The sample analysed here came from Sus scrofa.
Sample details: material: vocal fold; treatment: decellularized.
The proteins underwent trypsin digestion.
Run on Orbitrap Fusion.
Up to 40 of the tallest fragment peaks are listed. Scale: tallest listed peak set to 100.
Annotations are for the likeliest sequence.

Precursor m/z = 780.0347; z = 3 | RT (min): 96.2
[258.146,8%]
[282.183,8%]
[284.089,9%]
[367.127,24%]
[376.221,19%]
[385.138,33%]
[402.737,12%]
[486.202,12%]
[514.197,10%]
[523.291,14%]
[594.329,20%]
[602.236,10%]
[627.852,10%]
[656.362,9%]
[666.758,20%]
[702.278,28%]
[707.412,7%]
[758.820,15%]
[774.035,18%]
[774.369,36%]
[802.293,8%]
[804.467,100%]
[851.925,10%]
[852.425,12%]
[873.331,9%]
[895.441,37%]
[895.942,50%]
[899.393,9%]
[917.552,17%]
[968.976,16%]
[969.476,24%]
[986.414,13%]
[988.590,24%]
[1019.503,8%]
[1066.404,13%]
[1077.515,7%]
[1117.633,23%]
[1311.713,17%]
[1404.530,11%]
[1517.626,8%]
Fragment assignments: 376.221 (y3); 523.291 (y4); 594.329 (y5); 707.412 (y6); 804.467 (y7); 402.737 (y7++); 917.552 (y8); 988.590 (y9); 1117.633 (y10); 627.852 (y11++); 1311.713 (y12); 656.362 (y12++); 851.925 (y15++); 895.441 (y16++); 968.976 (y17++); 1019.503 (y18++); 258.146 (y2-NH3); 284.089 (b3-NH3); 385.138 (b4-NH3); 1066.404 (b10-H2O); 602.236 (b11-H2O++); 666.758 (b12-H2O++); 1404.530 (b13-NH3); 702.278 (b13-H2O++); 1517.626 (b14-NH3); 758.820 (b14-H2O++); 774.035 (p-H2O+++); 774.369 (p-NH3+++); 282.183 (internal-ALP); 852.425 (y15++ 13C); 895.942 (y16++ 13C); 969.476 (y17++ 13C)
Putative peptide: QGDTFSC(+58.01)MVGHEALPLAFTQK (99%)
Bonds covered: 14 of 20
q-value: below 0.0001
Neutral mass: 2337.082 Da
Order not shown by the fragments: Q1-D3, C7-V9, T19-K21